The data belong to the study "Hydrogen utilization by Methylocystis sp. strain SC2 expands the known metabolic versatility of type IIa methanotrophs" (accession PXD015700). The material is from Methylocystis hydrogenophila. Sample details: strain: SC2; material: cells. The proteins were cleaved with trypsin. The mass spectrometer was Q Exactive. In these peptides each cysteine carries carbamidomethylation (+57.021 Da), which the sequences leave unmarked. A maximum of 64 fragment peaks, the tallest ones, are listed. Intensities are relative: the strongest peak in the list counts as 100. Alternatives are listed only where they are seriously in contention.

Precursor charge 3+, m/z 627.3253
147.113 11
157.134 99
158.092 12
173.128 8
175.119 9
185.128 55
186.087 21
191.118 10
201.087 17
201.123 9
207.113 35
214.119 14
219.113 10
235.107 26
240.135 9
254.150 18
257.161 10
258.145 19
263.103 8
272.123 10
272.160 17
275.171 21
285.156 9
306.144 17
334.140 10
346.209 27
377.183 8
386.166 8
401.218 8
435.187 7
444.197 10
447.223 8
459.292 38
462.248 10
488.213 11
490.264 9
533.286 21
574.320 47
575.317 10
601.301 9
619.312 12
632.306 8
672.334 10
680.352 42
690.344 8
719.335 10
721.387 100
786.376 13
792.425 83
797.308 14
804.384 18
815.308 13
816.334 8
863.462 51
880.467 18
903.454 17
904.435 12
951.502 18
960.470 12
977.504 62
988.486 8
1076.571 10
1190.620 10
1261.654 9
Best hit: ALSFAEANVNAAFDLAQK
Chance of being right: 99%
Modifications: none; Mass error: +3.5 ppm; Share of listed intensity explained: 81%; Bond coverage: 15 of 17; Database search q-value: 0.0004; Order not shown by the fragments: A1-L2, F4-A5
Peak labels: 147.113 y_1, 157.134 a_2, 158.092 internal AN-CO, 173.128 internal LS-CO, 185.128 b_2, 186.087 internal AN, 191.118 internal FA-CO, 201.087 internal AE, 201.123 internal LS, 207.113 internal SF-CO, 214.119 internal NV, 219.113 internal FA, 235.107 internal SF, 254.150 b_3-H2O, 257.161 y_2-H2O, 258.145 y_2-NH3, 263.103 internal FD, 272.123 internal AEA, 272.160 b_3, 275.171 y_2, 285.156 internal ANV, 306.144 internal SFA, 334.140 internal AFD, 346.209 y_3, 386.166 internal AEAN, 401.218 b_4-H2O, 435.187 internal SFAE, 447.223 internal AFDL, 459.292 y_4, 490.264 b_5, 574.320 y_5, 601.301 b_6-H2O, 619.312 b_6, 672.334 b_7-H2O, 690.344 b_7, 721.387 y_6, 786.376 b_8-H2O, 792.425 y_7, 804.384 b_8, 863.462 y_8, 903.454 b_9, 960.470 y_9-NH3, 977.504 y_9, 1076.571 y_10, 1190.620 y_11, 1261.654 y_12